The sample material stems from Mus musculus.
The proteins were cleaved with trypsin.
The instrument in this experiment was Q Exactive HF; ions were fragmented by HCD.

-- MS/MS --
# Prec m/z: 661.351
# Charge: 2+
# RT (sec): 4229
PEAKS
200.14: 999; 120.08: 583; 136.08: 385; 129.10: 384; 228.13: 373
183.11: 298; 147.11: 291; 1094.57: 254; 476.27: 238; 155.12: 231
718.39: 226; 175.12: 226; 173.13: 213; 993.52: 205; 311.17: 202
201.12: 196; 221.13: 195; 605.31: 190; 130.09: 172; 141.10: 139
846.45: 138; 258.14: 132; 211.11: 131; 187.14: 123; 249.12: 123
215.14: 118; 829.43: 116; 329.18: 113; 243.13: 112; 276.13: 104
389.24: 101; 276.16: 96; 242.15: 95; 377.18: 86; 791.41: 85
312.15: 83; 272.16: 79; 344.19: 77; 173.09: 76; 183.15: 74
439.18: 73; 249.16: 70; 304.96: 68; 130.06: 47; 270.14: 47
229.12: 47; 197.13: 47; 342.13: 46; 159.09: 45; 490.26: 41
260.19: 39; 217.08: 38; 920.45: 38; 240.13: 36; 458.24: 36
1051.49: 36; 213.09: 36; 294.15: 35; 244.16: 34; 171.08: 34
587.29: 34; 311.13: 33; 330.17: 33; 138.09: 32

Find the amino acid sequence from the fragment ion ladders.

The precursor at m/z 661.351 with charge 2+ has a neutral mass of 1320.687 Da.

y ladder, starting at 19.018 for water plus a proton, read from the C-terminus:
y1 147.11: +128.09 = K
y2 276.16: +129.05 = E
y3 389.24: +113.08 = L/I
y4 476.27: +87.03 = S
y5 605.31: +129.04 = E
y6 718.39: +113.08 = L/I
y8 993.52: +275.13 = a mass that would fit F + Q, or K + M(+15.99)
y9 1094.57: +101.05 = T
Remainder from the last y ion to MH+: 227.12 = a mass that would fit A + R, or L/I + N, or Q + V

Start at 1.007 (a proton) and follow the b series from the N-terminus:
b2 228.13: +227.12 = a mass that would fit A + R, or L/I + N, or Q + V
b3 329.18: +101.05 = T

That gives {227.12}T{275.13}LESLEK; these steps do not settle the rest. Mass does not tell L from I, so L stands for either.

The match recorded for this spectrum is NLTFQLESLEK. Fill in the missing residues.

Gap 227.12 -> NL (227.127)
Gap 275.13 -> FQ (275.127)
Peptide mass: 1320.693 Da (calculated).

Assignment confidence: 99%
Peak annotations:
147.11	y1
276.16	y2
389.24	y3
476.27	y4
605.31	y5
718.39	y6
993.52	y8
1094.57	y9
228.13	b2
329.18	b3
129.10	y1-H2O
130.09	y1-NH3
258.14	y2-H2O
587.29	y5-H2O
829.43	y7-NH3
211.11	b2-NH3
311.17	b3-H2O
312.15	b3-NH3
458.24	b4-H2O
200.14	a2
173.13	internal SL-CO
183.11	internal SL-H2O
187.14	internal LT-CO
197.13	internal LT-H2O
201.12	internal SL
215.14	internal LT
217.08	internal ES
221.13	internal TF-CO
242.15	internal QL
243.13	internal LE
249.12	internal TF
276.13	internal FQ
330.17	internal LES
377.18	internal TFQ
490.26	internal LTFQ
120.08	immonium F